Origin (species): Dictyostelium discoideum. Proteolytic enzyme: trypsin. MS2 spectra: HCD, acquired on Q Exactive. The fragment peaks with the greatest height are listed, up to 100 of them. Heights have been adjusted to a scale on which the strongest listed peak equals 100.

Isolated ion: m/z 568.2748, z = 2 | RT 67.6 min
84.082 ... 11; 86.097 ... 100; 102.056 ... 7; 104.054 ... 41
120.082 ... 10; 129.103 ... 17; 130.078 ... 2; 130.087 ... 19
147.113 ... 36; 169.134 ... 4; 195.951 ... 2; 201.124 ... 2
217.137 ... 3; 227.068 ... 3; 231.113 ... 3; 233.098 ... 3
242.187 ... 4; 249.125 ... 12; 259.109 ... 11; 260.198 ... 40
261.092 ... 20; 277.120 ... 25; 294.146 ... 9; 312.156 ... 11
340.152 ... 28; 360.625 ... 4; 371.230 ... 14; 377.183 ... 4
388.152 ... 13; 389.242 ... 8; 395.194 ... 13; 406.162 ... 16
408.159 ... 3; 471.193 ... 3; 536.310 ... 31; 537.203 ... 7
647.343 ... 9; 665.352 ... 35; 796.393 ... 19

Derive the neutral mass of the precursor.
Using (m/z − 1.00728) × 2, the mass is 1134.535 Da.

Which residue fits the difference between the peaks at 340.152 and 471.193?
Gap of 131.041 observed, consistent with residue mass 131.040 for methionine (M).

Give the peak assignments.
147.113,y1 +K
260.198,y2 +I
389.242,y3 +E
536.310,y4 +F
665.352,y5 +E
796.393,y6 +M
227.068,b2 +[Gln->pyro-Glu]-QD
340.152,b3 +L
471.193,b4 +M
129.103,y1-H2O
130.087,y1-NH3
242.187,y2-H2O
371.230,y3-H2O
647.343,y5-H2O
312.156,a3
233.098,int. ME-CO
249.125,int. EF-CO
259.109,int. EF-H2O
261.092,int. ME
277.120,int. EF
388.152,int. EFE-H2O
406.162,int. EFE
408.159,int. MEF
537.203,int. MEFE
84.082,imm(K-NH3)
86.097,imm(L/I)
102.056,imm(E)
104.054,imm(M)
120.082,imm(F)

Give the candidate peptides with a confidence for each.
[Gln->pyro-Glu]-QDLMEFEIK (high, 99%)

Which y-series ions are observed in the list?
y1, y2, y3, y4, y5 and y6.